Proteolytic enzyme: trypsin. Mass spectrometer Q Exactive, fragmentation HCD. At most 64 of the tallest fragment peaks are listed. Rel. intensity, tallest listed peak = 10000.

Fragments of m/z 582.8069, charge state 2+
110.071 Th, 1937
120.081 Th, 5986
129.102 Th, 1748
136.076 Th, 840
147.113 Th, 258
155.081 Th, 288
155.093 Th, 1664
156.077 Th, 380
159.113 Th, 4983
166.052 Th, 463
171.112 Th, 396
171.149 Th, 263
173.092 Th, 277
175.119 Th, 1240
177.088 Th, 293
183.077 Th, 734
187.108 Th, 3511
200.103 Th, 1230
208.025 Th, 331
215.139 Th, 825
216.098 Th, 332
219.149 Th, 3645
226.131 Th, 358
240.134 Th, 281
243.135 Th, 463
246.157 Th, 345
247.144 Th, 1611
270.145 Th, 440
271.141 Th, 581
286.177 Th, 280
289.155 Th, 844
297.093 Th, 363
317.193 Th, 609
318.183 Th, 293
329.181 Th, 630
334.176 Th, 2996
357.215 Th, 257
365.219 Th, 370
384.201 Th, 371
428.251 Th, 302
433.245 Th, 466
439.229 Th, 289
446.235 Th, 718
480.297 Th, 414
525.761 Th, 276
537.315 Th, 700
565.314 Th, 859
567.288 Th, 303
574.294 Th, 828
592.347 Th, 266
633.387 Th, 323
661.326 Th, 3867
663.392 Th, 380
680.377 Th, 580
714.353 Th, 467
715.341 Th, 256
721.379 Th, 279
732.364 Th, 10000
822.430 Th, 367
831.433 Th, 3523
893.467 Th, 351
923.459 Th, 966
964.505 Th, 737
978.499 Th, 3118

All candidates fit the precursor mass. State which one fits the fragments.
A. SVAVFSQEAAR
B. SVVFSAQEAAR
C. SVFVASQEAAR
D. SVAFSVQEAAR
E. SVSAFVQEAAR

C, SVFVASQEAAR. Number of matched b and y ions: 9 for A, 10 for B, 12 for C, 7 for D and 7 for E.

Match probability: 99%
Ions assigned: y7 (732.364), Imm-F (120.081), a2 (159.113), y6 (661.326), internal-VF-CO (219.149), y8 (831.433), b2 (187.108), y9 (978.499), b3 (334.176), internal-VF (247.144), y1 (175.119), y5 (574.294), y4 (446.235), y3 (317.193), y7-H2O (714.353), b4 (433.245), internal-VA (171.112), y2 (246.157), internal-SQ (216.098), internal-FVA (318.183), y7-NH3 (715.341)